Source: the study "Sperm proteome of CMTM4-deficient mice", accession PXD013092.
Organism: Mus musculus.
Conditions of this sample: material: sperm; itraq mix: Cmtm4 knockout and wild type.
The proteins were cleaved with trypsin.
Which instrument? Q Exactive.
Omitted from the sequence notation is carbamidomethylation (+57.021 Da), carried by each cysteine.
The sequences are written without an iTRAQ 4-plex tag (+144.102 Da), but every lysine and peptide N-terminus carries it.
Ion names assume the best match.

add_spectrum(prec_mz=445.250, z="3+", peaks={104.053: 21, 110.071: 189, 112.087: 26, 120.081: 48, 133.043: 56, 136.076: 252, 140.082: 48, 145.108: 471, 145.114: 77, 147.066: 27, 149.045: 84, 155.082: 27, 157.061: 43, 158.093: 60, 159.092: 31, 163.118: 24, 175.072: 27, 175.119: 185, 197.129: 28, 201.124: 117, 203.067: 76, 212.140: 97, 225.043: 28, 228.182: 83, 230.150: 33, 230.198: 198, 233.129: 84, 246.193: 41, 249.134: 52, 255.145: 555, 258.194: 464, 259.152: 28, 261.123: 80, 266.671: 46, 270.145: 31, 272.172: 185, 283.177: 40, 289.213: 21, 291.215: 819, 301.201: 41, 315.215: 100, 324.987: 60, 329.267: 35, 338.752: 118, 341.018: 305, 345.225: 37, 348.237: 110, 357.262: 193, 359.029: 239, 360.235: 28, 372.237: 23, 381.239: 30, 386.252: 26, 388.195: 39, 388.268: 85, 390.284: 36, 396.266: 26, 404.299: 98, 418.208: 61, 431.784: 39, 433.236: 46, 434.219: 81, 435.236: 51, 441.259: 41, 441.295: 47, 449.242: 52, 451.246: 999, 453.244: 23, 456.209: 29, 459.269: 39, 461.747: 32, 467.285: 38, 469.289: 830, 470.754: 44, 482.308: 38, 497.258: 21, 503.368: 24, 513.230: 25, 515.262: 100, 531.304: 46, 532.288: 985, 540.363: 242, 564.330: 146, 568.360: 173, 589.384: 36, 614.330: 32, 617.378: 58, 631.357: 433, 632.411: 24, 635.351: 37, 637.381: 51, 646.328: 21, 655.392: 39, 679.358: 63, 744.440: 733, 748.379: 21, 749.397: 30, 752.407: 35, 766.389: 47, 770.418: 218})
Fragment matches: 291.215 y1 | 451.246 y2 | 564.330 y3 | 679.358 y4 | 766.389 y5 | 433.236 y6^2 | 461.747 y7^2 | 258.194 b1 | 315.215 b2 | 469.289 b4 | 568.360 b5 | 655.392 b6 | 770.418 b7 | 434.219 y2-NH3 | 748.379 y5-H2O | 637.381 b6-H2O | 752.407 b7-H2O | 230.198 a1 | 441.295 a4 | 540.363 a5 | 456.209 int(PGVSD) | 133.043 C(cam) immonium | 145.108 intact tag
Likeliest peptide: LGPGVSDICK
Assignment confidence: 99%
PTMs: only the fixed ones
Formula: C52[13C]6H100N14[15N]2O17S
Theoretical neutral mass: 1332.7315 Da
Explained intensity: 41%
Backbone bonds with an ion: 9 of 9
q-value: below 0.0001
Residues the ladder does not order: none